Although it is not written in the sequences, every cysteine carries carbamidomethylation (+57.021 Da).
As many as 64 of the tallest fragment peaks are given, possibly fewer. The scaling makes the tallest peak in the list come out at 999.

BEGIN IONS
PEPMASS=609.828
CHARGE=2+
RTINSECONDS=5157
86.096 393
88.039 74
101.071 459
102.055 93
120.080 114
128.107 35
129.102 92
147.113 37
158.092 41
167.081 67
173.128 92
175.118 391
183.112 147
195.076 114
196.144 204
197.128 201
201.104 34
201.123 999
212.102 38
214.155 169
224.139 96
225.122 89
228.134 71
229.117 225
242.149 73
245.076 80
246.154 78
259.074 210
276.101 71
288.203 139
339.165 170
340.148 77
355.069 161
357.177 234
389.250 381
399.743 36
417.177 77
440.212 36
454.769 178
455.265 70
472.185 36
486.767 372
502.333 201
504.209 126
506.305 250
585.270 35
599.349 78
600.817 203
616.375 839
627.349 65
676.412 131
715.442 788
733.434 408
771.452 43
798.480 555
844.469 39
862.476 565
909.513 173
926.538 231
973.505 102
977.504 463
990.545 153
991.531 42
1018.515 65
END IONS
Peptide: QLDEGGIFIAR (99%)
Formula: C54H87N15O17
Theoretical neutral mass: 1217.6404 Da
Matched intensity: 39%
Backbone bonds with an ion: 7 of 10
Taxon: Mytilus edulis
Order taken from the database: Q1-L2, G6-I7, F8-I9
Annotation: Imm-L/I 86.10, Imm-D 88.04, a1+ 101.07, Imm-E 102.06, Imm-F 120.08, y1-NH3+ 158.09, y1+ 175.12, a2+ 214.16, b2-H2O+ 224.14, b2-NH3+ 225.12, int GGI 228.13, b2+ 242.15, y2+ 246.15, b3-H2O+ 339.17, b3-NH3+ 340.15, b3+ 357.18, y4+ 506.31, precursor-H2O++ 600.82, y6+ 676.41, y7+ 733.43, y8-H2O+ 844.47, y8+ 862.48, b9+ 973.51, y9+ 977.50
Likely co-fragmented peptide: DLQM(+15.99)VNITLR, charge 2, m/z 609.83; its peaks: b2+ 229.12, y2+ 288.20, y3+ 389.25, y4+ 502.33, b4+ 504.21, y5+ 616.38, y6+ 715.44

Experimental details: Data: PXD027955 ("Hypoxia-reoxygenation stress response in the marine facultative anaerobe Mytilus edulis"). The sample was sourced from Mytilus edulis. Conditions of this sample: material: digestive gland mitochondria; extract: phosphoprotein enrichment; treatment: hypoxia-reoxygenation (10 min anoxia, 15 min reoxygenation). Protein cleavage by trypsin. Instrument | Q Exactive.